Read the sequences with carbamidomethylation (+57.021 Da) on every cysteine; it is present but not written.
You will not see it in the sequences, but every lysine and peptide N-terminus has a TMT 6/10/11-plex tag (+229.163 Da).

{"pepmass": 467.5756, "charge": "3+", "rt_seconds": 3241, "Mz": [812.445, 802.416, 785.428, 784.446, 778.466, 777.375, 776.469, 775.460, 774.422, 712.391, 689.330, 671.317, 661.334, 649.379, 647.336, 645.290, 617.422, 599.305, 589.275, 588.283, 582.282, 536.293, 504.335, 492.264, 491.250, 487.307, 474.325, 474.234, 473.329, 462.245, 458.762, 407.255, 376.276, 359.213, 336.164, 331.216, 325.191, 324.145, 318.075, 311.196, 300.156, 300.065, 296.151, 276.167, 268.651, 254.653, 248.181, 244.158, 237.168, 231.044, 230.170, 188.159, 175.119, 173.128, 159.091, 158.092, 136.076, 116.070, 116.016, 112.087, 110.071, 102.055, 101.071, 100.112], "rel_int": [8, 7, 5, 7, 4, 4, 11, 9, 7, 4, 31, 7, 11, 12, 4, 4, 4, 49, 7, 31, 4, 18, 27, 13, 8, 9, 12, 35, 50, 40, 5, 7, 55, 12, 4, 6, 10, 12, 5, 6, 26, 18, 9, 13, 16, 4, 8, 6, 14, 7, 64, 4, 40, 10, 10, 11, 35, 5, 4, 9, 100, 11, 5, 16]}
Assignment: EDNTIHWTR
Match confidence: 99%
Precursor error: +0.2 ppm; Explained intensity: 51%; Cleavages seen: 7 of 8; Source protein: Alpha-2-macroglobulin (A2M, Q7SIH1); Protein's organism: Bos taurus; Neutral mass: 1399.705 Da; Stretches of unproven order: D2-N3
Peaks accounted for: 102.055 [Imm-E], 110.071 [Imm-H], 112.087 [Imm-R-NH3], 158.092 [y1-NH3], 159.091 [Imm-W], 175.119 [y1], 230.170 [cleaved tag], 276.167 [y2], 296.151 [internal HW-CO], 300.156 [y4++], 324.145 [internal HW], 331.216 [a1], 359.213 [b1], 462.245 [y3], 582.282 [y4-NH3], 588.283 [b3], 599.305 [y4], 661.334 [a4], 671.317 [b4-H2O], 689.330 [b4], 712.391 [y5], 774.422 [a5], 802.416 [b5]

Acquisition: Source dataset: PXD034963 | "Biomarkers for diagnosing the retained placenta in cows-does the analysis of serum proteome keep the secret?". Material from Bos taurus was analysed. Sample details: material: serum; time: 12-24 h after calving; mixed groups: retained placenta and physiologic puerperium samples plus pooled internal standard. The digest was prepared with trypsin. Data acquired on Q Exactive.